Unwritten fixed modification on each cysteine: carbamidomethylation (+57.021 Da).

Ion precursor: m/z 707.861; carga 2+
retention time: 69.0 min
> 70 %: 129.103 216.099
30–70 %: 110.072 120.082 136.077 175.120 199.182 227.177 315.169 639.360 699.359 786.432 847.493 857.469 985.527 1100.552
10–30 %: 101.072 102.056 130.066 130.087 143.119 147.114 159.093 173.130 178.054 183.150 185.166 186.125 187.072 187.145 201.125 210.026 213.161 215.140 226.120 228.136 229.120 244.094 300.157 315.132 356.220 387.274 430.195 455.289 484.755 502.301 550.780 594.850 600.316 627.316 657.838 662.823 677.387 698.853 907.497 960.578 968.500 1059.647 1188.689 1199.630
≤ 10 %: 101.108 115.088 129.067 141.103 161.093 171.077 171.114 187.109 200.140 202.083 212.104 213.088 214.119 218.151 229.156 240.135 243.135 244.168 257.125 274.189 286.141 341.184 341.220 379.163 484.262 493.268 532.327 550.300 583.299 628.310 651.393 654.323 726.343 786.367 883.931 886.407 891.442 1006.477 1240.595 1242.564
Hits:
1) TNVDQAFHDLVR (99%)
Modifications: none
Elemental formula: C61H95N19O20
Share of listed intensity explained: 38%
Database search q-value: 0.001
Peak labels:
101.072: imm. Q
110.072: imm. H
120.082: imm. F
175.120: y1
216.099: b2
274.189: y2
315.132: internal DQA
315.169: b3
387.274: y3
430.195: b4
484.262: y8-H2O²⁺
484.755: y8-NH3²⁺
493.268: y8²⁺
502.301: y4
550.780: y9²⁺
600.316: y10²⁺
639.360: y5
698.853: parent-H2O²⁺
786.432: y6
857.469: y7
968.500: y8-NH3
985.527: y8
1100.552: y9
1199.630: y10
1240.595: b11

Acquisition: Sample conditions: organism: Montipora capitata; material: skeletal matrix; treatment: non-bleached. The sample was digested using trypsin. Acquired on Q Exactive with HCD.